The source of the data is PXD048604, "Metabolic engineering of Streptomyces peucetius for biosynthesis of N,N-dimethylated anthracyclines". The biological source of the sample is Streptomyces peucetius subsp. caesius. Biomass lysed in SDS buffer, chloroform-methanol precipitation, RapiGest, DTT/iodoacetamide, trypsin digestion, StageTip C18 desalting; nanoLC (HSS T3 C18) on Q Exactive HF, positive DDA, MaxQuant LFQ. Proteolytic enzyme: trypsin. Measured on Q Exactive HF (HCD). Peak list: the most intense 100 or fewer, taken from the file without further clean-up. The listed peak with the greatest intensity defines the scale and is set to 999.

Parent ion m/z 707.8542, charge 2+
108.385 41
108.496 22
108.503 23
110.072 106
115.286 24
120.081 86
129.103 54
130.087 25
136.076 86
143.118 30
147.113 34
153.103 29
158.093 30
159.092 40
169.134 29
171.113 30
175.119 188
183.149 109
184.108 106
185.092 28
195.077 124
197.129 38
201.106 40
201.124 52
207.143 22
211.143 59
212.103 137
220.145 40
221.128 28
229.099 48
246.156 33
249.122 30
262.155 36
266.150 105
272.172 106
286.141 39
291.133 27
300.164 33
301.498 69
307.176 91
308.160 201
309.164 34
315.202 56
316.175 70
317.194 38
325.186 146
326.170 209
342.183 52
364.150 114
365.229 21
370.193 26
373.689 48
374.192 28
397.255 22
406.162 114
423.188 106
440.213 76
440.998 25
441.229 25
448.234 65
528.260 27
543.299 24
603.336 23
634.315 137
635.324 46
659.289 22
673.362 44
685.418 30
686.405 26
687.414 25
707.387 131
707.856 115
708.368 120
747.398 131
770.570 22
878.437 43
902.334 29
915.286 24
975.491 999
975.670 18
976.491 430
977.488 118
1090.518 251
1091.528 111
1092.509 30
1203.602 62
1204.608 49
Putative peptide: NPLDPMLWMAAR
Conf.: very high, 99%
Alternatives: none
Theoretical neutral mass: 1413.6897 Da
Matched intensity: 65%
Bonds covered: 10 of 11
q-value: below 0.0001
Taxon: Streptomyces peucetius
Fragment ions: 975.491 (y8), 976.491 (y8 isotope), 1090.518 (y9), 326.170 (PLD internal), 308.160 (b3-NH3), 175.119 (y1), 325.186 (b3), 634.315 (y5), 212.103 (b2), 747.398 (y6), 195.077 (b2-NH3), 977.488 (y8 2nd isotope), 707.856 (precursor 2+), 1091.528 (y9 isotope), 183.149 (PL-CO internal), 423.188 (b4-NH3), 184.108 (a2), 307.176 (b3-H2O), 440.213 (b4), 448.234 (y4), 1203.602 (y10), 211.143 (PL internal), 342.183 (PML internal), 1204.608 (y10 isotope), 229.099 (PM internal), 635.324 (y5 isotope), 878.437 (y7), 201.106 (PM-CO internal), 159.092 (Imm-W), 317.194 (y3), 309.164 (b3-NH3 isotope), 300.164 (y3-NH3), 246.156 (y2), 158.093 (y1-NH3)